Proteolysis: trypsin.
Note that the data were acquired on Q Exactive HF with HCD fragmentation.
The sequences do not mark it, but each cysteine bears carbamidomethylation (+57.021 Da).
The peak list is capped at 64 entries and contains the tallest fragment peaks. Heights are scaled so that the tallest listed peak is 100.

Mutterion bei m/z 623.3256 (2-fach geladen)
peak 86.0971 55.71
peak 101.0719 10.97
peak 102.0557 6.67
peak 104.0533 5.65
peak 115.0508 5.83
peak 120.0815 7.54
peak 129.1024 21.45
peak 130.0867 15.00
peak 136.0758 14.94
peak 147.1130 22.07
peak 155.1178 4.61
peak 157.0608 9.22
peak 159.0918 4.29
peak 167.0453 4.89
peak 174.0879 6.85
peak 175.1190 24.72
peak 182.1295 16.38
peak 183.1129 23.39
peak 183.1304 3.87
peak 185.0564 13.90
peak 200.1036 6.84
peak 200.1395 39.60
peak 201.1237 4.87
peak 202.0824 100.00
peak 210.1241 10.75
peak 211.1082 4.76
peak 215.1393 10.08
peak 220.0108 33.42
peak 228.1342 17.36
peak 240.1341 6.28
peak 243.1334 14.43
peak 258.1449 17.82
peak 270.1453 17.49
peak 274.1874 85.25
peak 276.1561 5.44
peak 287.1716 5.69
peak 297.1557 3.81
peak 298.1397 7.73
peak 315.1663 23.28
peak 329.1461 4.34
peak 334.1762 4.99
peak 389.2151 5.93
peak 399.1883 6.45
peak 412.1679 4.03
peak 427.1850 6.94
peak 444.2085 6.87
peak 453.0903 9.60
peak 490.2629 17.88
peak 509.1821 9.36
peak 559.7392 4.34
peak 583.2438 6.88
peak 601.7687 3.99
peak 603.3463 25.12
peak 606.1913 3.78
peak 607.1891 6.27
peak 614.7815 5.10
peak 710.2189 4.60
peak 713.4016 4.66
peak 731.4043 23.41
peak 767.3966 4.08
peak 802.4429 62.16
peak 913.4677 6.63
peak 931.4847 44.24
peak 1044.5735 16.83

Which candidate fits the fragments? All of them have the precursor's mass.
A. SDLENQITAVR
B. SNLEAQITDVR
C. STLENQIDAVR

SNLEAQITDVR, choice B. How many b and y ions does each candidate match? 2 for A, 12 for B and 3 for C.

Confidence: 99%
Marked peaks: 175.1190 (y1); 274.1874 (y2); 389.2151 (y3); 490.2629 (y4); 603.3463 (y5); 731.4043 (y6); 802.4429 (y7); 931.4847 (y8); 1044.5735 (y9); 202.0824 (b2); 315.1663 (b3); 444.2085 (b4); 713.4016 (y6-H2O); 913.4677 (y8-H2O); 185.0564 (b2-NH3); 297.1557 (b3-H2O); 298.1397 (b3-NH3); 427.1850 (b4-NH3); 174.0879 (a2); 287.1716 (a3); 200.1036 (int AQ); 200.1395 (int NL-CO); 215.1393 (int IT); 228.1342 (int NL); 243.1334 (int LE); 329.1461 (int EAQ); 86.0971 (immonium L/I); 101.0719 (immonium Q); 102.0557 (immonium E)